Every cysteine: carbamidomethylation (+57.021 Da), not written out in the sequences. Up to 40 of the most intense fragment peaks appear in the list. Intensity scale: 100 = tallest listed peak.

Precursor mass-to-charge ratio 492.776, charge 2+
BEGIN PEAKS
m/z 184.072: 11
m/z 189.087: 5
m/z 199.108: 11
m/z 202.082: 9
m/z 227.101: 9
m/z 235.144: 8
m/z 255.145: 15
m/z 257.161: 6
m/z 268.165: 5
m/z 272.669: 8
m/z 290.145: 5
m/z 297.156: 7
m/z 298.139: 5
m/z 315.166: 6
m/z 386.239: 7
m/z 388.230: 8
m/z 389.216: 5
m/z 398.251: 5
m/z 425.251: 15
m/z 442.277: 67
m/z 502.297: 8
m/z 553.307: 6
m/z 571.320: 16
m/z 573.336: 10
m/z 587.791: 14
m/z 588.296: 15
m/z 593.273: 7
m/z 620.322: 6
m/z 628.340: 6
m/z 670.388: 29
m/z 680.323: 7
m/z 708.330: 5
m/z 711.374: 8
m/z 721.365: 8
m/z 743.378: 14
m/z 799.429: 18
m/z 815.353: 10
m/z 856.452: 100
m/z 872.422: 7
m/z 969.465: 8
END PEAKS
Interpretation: KGEVEPAVR
Conf.: high
Molecular formula: C42H73N13O14
Theoretical neutral mass: 983.5400 Da
Share of listed intensity explained: 60%
Bond coverage: 6 of 8
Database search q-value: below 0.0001
Protein match: Tetratricopeptide repeat domain 39B (LMXM_29_3690, E9B1E3)
Species: Leishmania mexicana
Neutral mass: 983.537 Da
Stretches of unproven order: P6-A7, V8-R9
Peak labels:
m/z 442.277: y4
m/z 571.320: y5
m/z 670.388: y6
m/z 799.429: y7
m/z 856.452: y8
m/z 315.166: b3
m/z 711.374: b7
m/z 257.161: y2-NH3
m/z 425.251: y4-NH3
m/z 553.307: y5-H2O
m/z 297.156: b3-H2O
m/z 298.139: b3-NH3
m/z 199.108: b4-NH3++
m/z 227.101: internal EP
m/z 268.165: internal PAV

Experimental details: The sample originates from Leishmania mexicana MHOM/GT/2001/U1103. Recorded for this sample: strain: MHOM/GT/2001/U1103 Cas9 T7; material: flagellar skeletons (axonemes) of promastigotes; genotype: parental (Cas9 T7); extract: detergent- and salt-insoluble flagellar skeleton fraction. Peptides were generated by digestion with trypsin. Acquired on Q Exactive with HCD.